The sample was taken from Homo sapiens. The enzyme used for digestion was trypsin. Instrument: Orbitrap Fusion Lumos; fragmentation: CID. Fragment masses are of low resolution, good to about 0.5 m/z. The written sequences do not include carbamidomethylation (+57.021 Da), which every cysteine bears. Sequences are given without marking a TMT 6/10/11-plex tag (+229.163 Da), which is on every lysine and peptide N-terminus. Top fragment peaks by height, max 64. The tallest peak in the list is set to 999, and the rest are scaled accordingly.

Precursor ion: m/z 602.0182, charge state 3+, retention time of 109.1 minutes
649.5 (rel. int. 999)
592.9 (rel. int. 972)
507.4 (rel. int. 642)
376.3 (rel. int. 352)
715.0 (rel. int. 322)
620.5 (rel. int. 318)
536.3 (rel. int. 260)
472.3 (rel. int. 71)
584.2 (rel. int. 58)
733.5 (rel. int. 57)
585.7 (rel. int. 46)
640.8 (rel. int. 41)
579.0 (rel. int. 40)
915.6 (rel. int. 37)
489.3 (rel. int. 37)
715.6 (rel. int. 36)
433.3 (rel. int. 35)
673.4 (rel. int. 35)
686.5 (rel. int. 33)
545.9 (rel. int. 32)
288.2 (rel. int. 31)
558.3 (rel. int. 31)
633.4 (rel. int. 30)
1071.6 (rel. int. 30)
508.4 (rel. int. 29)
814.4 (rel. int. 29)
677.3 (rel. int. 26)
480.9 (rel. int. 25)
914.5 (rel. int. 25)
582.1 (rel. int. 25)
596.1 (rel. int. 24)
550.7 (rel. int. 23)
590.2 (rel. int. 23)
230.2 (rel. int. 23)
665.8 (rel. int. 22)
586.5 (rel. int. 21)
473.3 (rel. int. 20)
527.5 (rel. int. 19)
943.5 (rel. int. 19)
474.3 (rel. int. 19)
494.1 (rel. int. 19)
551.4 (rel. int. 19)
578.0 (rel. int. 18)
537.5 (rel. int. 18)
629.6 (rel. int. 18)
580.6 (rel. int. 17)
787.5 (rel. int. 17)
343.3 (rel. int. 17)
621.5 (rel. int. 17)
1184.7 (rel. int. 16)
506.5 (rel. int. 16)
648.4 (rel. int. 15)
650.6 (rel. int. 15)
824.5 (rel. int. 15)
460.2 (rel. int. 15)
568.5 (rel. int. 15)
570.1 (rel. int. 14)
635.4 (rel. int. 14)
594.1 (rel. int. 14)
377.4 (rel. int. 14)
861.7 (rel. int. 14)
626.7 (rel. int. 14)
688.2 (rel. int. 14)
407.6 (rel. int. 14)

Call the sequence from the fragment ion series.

The 3+ precursor at m/z 602.0182 corresponds to a neutral mass of 1803.033 Da.

y ions, from the C-terminus, starting at water plus a proton (19.018):
y1 376.3: +357.3 = K(+229.16)
y2 507.4: +131.1 = M
y3 620.5: +113.1 = L/I
y4 733.5: +113.0 = L/I
From the last y ion to the intact peptide (MH+): 1070.5 = unidentified residues

Stepping through the b ions from the N-terminus, beginning from a proton (1.007):
b? 558.3: +557.3 = unidentified residues
b? 686.5: +128.2 = Q
b? 814.4: +127.9 = Q
b? 943.5: +129.1 = E
b? 1071.6: +128.1 = Q
b? 1184.7: +113.1 = L/I
From the end of the b ladder to the whole peptide (MH+, less water): 601.3 = unidentified residues

What the steps support is <557.3>QQEQLLMK; they leave the rest open. L is written for L/I.

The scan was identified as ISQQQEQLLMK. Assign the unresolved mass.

- [+229.1629]-ISQ: calculated 557.338, observed 557.3
The whole peptide comes to 1803.033 Da, against 1803.033 measured.

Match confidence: 99%
Fragment annotation:
376.3  y_1
377.4  y_1 13C
472.3  b_6 2+
489.3  y_2-H2O
507.4  y_2
508.4  y_2 13C
536.3  b_7 2+
558.3  b_3
592.9  b_8 2+
620.5  y_3
621.5  y_3 13C
649.5  b_9 2+
686.5  b_4
715.0  b_10 2+
733.5  y_4
814.4  b_5
943.5  b_6
1071.6  b_7
1184.7  b_8